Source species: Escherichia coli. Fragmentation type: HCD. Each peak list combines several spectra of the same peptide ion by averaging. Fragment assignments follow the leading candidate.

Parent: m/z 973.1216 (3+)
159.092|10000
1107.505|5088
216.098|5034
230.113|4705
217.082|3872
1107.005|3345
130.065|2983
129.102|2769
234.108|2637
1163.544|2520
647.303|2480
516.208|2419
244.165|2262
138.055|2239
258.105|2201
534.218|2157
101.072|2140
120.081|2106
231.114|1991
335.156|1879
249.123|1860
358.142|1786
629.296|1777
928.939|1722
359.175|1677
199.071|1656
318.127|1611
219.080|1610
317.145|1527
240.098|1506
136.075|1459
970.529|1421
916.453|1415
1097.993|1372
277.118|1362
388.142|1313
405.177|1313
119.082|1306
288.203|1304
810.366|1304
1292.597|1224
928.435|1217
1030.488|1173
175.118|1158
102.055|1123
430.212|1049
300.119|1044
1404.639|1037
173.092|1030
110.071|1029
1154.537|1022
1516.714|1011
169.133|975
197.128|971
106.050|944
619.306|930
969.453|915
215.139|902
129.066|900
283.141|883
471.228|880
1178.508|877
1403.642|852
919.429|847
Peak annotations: 159.092 (immonium W), 1107.505 (b18(2+) M+1), 216.098 (y2-H2O), 230.113 (internal TQ), 217.082 (y2-NH3), 1107.005 (b18(2+)), 234.108 (y2), 1163.544 (b19(2+)), 647.303 (b5), 516.208 (b4-H2O), 258.105 (internal EQ), 534.218 (b4), 101.072 (immonium Q), 120.081 (immonium F), 335.156 (y3), 249.123 (a2), 358.142 (internal PME), 629.296 (b5-H2O), 928.939 (b15(2+) M+1), 359.175 (internal WAT), 318.127 (y3-NH3), 317.145 (y3-H2O), 240.098 (internal EQ-H2O), 136.075 (immonium Y), 1097.993 (b18-H2O(2+)), 277.118 (b2), 405.177 (internal FEQ), 810.366 (b6), 928.435 (b15(2+)), 102.055 (a1), 173.092 (internal AT), 110.071 (immonium H), 1154.537 (b19-H2O(2+)), 106.050 (y1), 619.306 (a5), 471.228 (internal PMEI), 919.429 (b15-H2O(2+))
Interpretation: EFEQIYPKPGWVEHDPMEIWATQS [90%]
Matched intensity: 69%; Bonds covered: 10 of 23; Order not shown by the fragments: E1-F2, E3-Q4, P7-D15, P16-E18, W20-A21